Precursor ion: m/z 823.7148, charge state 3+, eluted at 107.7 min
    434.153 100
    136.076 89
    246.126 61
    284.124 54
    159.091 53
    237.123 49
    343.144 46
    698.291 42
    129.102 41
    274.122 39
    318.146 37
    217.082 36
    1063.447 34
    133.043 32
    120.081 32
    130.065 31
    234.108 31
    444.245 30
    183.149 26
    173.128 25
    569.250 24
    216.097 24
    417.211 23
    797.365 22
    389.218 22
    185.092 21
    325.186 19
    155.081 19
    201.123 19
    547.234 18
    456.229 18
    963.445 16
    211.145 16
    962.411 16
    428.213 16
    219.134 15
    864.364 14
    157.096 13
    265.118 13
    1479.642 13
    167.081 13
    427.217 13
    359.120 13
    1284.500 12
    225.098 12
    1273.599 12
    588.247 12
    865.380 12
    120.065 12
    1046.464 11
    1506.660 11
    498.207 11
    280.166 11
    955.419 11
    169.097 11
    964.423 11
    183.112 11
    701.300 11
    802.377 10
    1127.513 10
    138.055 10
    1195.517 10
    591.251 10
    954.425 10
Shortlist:
- C(cam)LC(cam)LPGYVPSDKPNYC(cam)TPLNT: strong
Mods: carbamidomethylation on C1, carbamidomethylation on C3 and carbamidomethylation on C16
Precursor mass error: +2.1 ppm
Intensity explained: 43%
Bond coverage: 9 of 20
Protein: Latent-transforming growth factor beta-binding protein 1 (LTBP1, Q14766)
Organism: Homo sapiens
Precursor neutral mass: 2468.123 Da
Peak annotations:
    434.153 100 "b3"
    136.076 89 "Imm-Y"
    246.126 61 "a2"
    284.124 54 "unknown"
    159.091 53 "unknown"
    237.123 49 "unknown"
    343.144 46 "unknown"
    698.291 42 "unknown"
    129.102 41 "unknown"
    274.122 39 "b2"
    318.146 37 "int. PGY"
    217.082 36 "y2-NH3"
    1063.447 34 "unknown"
    133.043 32 "a1"
    120.081 32 "unknown"
    130.065 31 "unknown"
    234.108 31 "y2"
    444.245 30 "y4"
    183.149 26 "unknown"
    173.128 25 "unknown"
    569.250 24 "unknown"
    216.097 24 "y2-H2O"
    417.211 23 "int. PGYV"
    797.365 22 "unknown"
    389.218 22 "unknown"
    185.092 21 "unknown"
    325.186 19 "int. PLN"
    155.081 19 "unknown"
    201.123 19 "unknown"
    547.234 18 "b4"
    456.229 18 "unknown"
    963.445 16 "b8"
    211.145 16 "unknown"
    962.411 16 "unknown"
    428.213 16 "int. PSDK"
    219.134 15 "unknown"
    864.364 14 "b7"
    157.096 13 "unknown"
    265.118 13 "unknown"
    1479.642 13 "unknown"
    167.081 13 "unknown"
    427.217 13 "y4-NH3"
    359.120 13 "unknown"
    1284.500 12 "unknown"
    225.098 12 "unknown"
    1273.599 12 "unknown"
    588.247 12 "unknown"
    865.380 12 "unknown"
    120.065 12 "y1"
    1046.464 11 "unknown"
    1506.660 11 "y13"
    498.207 11 "unknown"
    280.166 11 "unknown"
    955.419 11 "unknown"
    169.097 11 "unknown"
    964.423 11 "y8-H2O"
    183.112 11 "unknown"
    701.300 11 "b6"
    802.377 10 "unknown"
    1127.513 10 "unknown"
    138.055 10 "unknown"
    1195.517 10 "unknown"
    591.251 10 "unknown"
    954.425 10 "b16-NH3^2+"

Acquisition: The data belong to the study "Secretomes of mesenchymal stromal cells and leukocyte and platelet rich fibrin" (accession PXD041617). The origin of the sample is Homo sapiens. Conditions of this sample: material: L-PRF conditioned medium; extract: conditioned medium, 3 kDa ultrafiltration. Proteolysis was carried out with trypsin. These are HCD spectra acquired on LTQ Orbitrap Elite.